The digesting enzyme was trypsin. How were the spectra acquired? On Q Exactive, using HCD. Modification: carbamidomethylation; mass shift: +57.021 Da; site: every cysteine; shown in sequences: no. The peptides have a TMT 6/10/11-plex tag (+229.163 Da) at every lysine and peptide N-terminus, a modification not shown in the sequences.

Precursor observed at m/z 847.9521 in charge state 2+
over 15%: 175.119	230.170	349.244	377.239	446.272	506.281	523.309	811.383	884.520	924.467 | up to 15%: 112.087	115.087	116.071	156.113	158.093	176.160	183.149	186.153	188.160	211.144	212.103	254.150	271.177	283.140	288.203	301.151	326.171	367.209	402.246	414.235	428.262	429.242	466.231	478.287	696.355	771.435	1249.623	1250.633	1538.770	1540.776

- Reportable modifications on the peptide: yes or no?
  Yes. To report: oxidation to kynurenine on W3.

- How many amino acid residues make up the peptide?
  Its length is 12 residues.

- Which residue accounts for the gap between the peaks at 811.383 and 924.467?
  Gap: 113.084 | Match: leucine or isoleucine (L/I) | Residue mass: 113.084

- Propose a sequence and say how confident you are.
    FEW[+3.9949]DLPLDGTLR (confidence 90%)

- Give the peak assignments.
  112.09 is immonium R-NH3, 158.09 is y1-NH3, 175.12 is y1, 183.15 is internal-LP-CO, 211.14 is internal-LP, 230.17 is cleaved tag, 271.18 is y2-NH3, 288.20 is y2, 326.17 is internal-DLP, 349.24 is a1, 377.24 is b1, 428.26 is y4-H2O, 429.24 is y4-NH3, 446.27 is y4, 478.29 is a2, 506.28 is b2, 696.36 is b3, 771.44 is y7, 811.38 is b4, 884.52 is y8, 924.47 is b5, 1249.62 is b8, 1250.63 is b8+i

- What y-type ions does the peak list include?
  y1, y2, y4, y7 and y8.

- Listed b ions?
  b1, b2, b3, b4, b5 and b8.

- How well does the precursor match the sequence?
  The m/z should be 847.9512 in theory, so the error is +1.1 ppm.